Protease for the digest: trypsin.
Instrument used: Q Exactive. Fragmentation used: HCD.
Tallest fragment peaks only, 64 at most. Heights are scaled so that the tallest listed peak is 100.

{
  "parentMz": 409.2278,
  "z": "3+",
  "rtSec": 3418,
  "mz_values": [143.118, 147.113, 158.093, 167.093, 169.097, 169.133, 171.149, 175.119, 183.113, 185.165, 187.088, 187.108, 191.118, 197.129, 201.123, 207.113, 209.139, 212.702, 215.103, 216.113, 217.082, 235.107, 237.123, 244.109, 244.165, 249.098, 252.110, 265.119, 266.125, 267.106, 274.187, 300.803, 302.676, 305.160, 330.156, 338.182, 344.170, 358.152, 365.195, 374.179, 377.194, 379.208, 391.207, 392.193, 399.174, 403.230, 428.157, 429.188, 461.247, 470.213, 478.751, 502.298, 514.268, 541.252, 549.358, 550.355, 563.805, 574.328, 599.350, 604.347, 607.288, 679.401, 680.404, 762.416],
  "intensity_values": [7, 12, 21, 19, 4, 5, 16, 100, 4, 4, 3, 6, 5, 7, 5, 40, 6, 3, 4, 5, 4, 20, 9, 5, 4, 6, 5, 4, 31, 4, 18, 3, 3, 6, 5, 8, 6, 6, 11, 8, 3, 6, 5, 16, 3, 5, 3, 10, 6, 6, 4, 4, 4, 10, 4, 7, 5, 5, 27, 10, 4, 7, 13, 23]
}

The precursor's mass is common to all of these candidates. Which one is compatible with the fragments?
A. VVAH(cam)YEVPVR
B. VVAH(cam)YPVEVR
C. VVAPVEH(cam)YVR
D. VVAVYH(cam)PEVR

B fits best. Ion matches (b and y): 7 for A, 9 for B, 5 for C and 6 for D.

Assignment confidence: 0.90
Assignments:
* 175.119 = y1
* 599.350 = y5
* 762.416 = y6
* 158.093 = y1-NH3
* 274.187 = y2
* 171.149 = a2
* 365.195 = int VAH(cam)
* 429.188 = int AH(cam)Y
* 305.160 = b5-H2O²⁺
* 403.230 = y3
* 563.805 = y9²⁺
* 514.268 = y8²⁺
* 502.298 = y4
* 478.751 = y7²⁺